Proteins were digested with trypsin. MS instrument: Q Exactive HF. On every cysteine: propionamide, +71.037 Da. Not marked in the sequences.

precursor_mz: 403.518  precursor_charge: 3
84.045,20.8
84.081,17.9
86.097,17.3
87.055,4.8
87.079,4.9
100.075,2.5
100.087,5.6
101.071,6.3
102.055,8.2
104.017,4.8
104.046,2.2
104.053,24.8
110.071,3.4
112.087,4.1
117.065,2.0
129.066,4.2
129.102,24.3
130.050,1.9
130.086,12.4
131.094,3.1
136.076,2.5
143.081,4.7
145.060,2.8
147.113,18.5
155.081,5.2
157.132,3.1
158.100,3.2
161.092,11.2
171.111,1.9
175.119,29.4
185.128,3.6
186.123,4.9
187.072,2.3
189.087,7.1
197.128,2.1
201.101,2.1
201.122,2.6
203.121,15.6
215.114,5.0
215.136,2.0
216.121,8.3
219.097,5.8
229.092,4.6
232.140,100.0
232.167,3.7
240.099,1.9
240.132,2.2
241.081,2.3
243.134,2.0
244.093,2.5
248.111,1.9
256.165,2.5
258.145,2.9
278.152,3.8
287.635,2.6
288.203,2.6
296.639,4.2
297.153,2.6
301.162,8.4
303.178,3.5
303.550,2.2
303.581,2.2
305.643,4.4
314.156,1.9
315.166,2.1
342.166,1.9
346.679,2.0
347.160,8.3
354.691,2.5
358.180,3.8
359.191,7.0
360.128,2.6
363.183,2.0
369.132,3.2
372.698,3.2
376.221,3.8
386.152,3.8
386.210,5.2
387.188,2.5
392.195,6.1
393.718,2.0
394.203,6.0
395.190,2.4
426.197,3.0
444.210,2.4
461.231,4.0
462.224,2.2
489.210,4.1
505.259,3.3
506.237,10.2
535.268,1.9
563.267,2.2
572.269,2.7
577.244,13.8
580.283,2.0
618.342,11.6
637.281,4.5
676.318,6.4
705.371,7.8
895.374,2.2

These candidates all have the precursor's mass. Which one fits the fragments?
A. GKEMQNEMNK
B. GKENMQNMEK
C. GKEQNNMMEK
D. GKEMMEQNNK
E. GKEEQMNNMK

E, namely GKEEQMNNMK.

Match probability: 99%
Annotation:
- 104.053: M immonium
- 129.102: y1-H2O+
- 84.045: E-H2O immonium
- 147.113: y1+
- 84.081: K-NH3 immonium
- 130.086: y1-NH3+
- 506.237: y4+
- 102.055: E immonium
- 101.071: Q immonium
- 392.195: y3+
- 186.123: b2+
- 87.055: N immonium
- 637.281: y5+
- 489.210: y4-NH3+
- 278.152: y2+
- 426.197: b4-H2O+
- 572.269: b5+
- 297.153: b3-H2O+
- 444.210: b4+
- 315.166: b3+